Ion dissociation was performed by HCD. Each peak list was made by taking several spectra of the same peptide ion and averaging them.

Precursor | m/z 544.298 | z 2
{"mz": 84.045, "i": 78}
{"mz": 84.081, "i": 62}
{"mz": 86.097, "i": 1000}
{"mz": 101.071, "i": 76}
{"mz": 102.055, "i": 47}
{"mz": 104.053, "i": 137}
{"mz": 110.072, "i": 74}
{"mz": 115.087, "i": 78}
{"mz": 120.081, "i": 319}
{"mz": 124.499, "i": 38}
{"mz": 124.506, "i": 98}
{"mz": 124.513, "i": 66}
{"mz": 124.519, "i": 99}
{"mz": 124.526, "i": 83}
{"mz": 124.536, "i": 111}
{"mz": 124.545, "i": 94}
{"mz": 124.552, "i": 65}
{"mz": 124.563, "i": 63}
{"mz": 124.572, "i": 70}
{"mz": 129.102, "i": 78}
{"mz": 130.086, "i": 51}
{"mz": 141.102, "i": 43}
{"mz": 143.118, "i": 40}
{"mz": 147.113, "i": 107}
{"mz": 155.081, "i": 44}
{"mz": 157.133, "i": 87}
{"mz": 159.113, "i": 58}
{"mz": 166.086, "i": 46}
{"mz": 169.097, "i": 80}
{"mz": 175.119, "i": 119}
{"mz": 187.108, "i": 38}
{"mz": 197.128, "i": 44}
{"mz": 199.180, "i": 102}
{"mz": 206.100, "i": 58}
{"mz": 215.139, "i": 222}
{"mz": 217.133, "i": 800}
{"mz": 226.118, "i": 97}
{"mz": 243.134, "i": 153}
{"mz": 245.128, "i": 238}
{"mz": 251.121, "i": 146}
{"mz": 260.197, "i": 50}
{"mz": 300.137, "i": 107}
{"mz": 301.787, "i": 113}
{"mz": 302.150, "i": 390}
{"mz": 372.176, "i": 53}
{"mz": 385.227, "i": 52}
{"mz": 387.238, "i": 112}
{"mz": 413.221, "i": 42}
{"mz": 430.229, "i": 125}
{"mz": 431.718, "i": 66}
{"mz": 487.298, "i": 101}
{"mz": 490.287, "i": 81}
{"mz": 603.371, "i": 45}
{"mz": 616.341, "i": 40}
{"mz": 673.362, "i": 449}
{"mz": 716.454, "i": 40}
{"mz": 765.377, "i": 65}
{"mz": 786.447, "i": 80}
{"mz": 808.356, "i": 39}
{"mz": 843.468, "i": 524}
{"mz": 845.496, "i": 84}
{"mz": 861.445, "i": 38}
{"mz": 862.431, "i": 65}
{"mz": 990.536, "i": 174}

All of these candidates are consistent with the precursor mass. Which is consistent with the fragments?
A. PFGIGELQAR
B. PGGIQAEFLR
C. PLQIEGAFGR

Answer A: PFGIGELQAR. b and y ions matched: 9 for A, 3 for B and 2 for C.

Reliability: 99%
Peaks accounted for:
  175.119 y1
  487.298 y4
  616.341 y5
  673.362 y6
  786.447 y7
  843.468 y8
  990.536 y9
  245.128 b2
  302.150 b3
  217.133 a2
  215.139 int EL-28
  243.134 int EL
  84.045 Imm-E-18
  86.097 Imm-L/I
  101.071 Imm-Q
  102.055 Imm-E
  120.081 Imm-F